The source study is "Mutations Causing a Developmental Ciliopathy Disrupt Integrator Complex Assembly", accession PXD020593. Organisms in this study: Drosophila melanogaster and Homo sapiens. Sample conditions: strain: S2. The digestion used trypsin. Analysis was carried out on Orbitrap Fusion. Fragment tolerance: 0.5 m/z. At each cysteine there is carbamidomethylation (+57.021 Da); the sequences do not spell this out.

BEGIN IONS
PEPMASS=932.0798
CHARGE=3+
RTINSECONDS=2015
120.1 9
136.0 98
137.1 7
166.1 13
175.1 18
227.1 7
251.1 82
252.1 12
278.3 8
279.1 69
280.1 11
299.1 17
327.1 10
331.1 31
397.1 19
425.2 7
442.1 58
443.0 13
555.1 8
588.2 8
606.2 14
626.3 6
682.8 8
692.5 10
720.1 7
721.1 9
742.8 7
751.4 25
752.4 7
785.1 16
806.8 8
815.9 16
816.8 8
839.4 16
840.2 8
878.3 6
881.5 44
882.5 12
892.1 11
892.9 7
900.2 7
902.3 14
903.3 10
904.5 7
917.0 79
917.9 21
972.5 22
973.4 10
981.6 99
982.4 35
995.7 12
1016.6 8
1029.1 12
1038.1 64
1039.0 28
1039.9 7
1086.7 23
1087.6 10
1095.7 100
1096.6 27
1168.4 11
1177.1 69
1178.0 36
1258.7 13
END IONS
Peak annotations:
120.1: imm F
136.0: imm Y
166.1: y2++
175.1: y1
251.1: a2
279.1: b2
331.1: y2
442.1: b3
443.0: b3 iso1
606.2: y4
626.3: y10++
682.8: y11++
692.5: y17+++
720.1: b5
721.1: y5
751.4: y12++
785.1: y19+++
806.8: y13-H2O++
815.9: y13++
839.4: y20+++
881.5: y14++
917.0: y15++
972.5: y16-H2O++
981.6: y16++
1038.1: y17++
1095.7: y18++
1177.1: y19++
1258.7: y20++
Peptide call: DYYYDIEAMEHLQAFIADCDRR
Estimated confidence: 0.99
Formula: C122H176N32O40S2
Calculated mass: 2793.2163 Da
Error: +0.5 ppm
Matched intensity: 69%
Source protein: Putative RNA-binding protein Alsin2 (Alsin2, Q9VVI1)
Location: 84-105
Organism: Drosophila melanogaster
Measured neutral mass: 2793.218 Da
Order not shown by the fragments: D1-Y2, Q13-A17, C19-D20